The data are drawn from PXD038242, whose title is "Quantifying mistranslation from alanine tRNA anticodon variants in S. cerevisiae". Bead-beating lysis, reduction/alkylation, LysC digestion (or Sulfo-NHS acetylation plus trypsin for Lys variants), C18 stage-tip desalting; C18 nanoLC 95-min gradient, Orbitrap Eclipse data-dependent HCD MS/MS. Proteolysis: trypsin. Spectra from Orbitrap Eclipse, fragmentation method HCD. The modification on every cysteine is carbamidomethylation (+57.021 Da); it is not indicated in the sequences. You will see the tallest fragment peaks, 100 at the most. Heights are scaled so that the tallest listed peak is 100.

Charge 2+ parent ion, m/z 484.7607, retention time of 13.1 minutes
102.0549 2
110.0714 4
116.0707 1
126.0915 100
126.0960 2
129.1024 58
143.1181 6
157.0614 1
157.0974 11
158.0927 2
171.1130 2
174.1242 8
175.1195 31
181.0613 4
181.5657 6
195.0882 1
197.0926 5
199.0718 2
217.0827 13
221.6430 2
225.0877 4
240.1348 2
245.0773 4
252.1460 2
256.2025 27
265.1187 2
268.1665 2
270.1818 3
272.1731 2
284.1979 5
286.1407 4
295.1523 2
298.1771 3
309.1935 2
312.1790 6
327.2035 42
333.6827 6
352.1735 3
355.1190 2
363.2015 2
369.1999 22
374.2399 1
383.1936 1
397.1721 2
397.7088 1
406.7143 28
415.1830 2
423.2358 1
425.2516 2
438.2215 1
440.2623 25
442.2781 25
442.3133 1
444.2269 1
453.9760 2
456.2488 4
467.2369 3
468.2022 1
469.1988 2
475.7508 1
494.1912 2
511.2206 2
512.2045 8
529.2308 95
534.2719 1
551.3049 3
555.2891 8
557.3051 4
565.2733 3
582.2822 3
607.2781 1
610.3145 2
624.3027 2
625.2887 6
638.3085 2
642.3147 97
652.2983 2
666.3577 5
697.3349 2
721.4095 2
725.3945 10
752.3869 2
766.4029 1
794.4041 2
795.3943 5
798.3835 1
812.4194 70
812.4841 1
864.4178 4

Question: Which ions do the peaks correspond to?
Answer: 126.0915 [K(ac)-17 immonium] | 642.3147 [y5] | 529.2308 [y4] | 812.4194 [y6] | 129.1024 [a2] | 327.2035 [b3] | 175.1195 [y1] | 406.7143 [y6^2+] | 256.2025 [int K[Acetyl]I-28] | 369.1999 [y3] | 157.0974 [b2] | 512.2045 [y4-17] | 143.1181 [K(ac) immonium] | 625.2887 [y5-17] | 312.1790 [y2] | 795.3943 [y6-17] | 284.1979 [int K[Acetyl]I] | 456.2488 [y7^2+] | 110.0714 [H immonium] | 352.1735 [y3-17] | 270.1818 [int VK[Acetyl]] | 355.1190 [int CGH] | 158.0927 [y1-17] | 295.1523 [y2-17] | 794.4041 [b7] | 265.1187 [y4^2+] | 511.2206 [y4-18] | 309.1935 [b3-18] | 444.2269 [int K[Acetyl]IC] | 766.4029 [a7] | 468.2022 [int ICGH] | 195.0882 [int GH] | 475.7508 [p-18^2+]

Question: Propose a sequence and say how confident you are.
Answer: GVK[Acetyl]ICGHR
Posterior probability: 0.99
Also possible: none

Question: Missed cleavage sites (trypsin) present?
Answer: Zero.

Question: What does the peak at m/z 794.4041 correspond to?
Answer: m/z 794.4041, ion b7, the first 7 residues (GVKICGH), charge 1+.

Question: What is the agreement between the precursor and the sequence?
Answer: Calculated m/z: 484.7584; error: +4.8 ppm.